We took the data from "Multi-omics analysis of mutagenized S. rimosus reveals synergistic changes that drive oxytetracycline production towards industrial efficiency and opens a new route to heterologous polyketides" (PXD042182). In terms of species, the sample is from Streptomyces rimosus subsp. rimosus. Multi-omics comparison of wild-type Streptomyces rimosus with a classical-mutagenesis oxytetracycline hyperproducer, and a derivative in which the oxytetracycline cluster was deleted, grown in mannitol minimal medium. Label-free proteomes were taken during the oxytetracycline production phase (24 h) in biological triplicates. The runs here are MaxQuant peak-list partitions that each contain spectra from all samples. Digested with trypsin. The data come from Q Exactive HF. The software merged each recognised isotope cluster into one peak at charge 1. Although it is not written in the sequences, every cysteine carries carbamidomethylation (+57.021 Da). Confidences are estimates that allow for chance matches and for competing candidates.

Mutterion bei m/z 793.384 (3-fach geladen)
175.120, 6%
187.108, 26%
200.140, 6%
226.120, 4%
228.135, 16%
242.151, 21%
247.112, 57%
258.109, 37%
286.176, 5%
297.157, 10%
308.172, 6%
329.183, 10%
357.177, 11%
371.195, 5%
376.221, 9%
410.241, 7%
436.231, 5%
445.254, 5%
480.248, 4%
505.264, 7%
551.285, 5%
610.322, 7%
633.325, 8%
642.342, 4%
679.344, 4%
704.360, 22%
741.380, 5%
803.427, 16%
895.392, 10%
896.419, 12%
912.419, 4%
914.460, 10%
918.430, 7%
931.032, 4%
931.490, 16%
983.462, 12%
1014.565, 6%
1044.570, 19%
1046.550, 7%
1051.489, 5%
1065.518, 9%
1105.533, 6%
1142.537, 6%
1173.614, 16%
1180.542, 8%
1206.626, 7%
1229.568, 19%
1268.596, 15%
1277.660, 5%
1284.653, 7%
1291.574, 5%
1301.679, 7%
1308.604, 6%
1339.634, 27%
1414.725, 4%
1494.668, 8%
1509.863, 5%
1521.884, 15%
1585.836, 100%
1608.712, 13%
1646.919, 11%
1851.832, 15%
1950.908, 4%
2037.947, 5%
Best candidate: GAIVSVGSVNGEQDFGNHAYSAAK (very high)
Modified residues: none
Calculated mass: 2377.1299 Da
Measured neutral mass: 2377.130 Da
Order taken from the database: G1-I3, G7-V9, G11-E12, F15-H18, A19-Y20, S21-K24
Annotated peaks: 200.140 -> y2-H2O, 242.151 -> b3, 376.221 -> y4, 410.241 -> b5-H2O, 610.322 -> y6, 1065.518 -> y10, 1180.542 -> y11, 1291.574 -> y12-NH3, 1308.604 -> y12, 1494.668 -> y14, 1608.712 -> y15, 1851.832 -> y18, 1950.908 -> y19, 2037.947 -> y20